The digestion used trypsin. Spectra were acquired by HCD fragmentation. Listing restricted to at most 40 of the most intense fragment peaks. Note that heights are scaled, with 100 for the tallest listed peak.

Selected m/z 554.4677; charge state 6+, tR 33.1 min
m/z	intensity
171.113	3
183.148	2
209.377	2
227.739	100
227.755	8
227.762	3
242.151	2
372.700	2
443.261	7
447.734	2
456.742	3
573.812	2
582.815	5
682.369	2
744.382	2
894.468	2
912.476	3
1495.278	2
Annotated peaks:
372.700  y(7)++
443.261  y(4)+
447.734  y(9)-H2O++
456.742  y(9)++
573.812  b(12)-H2O++
582.815  b(12)++
744.382  y(7)+
894.468  y(9)-H2O+
912.476  y(9)+
Rank 1: VPATSKPSPTPTPTPAGAASPLAAVAAPATEAPQAK - 0.60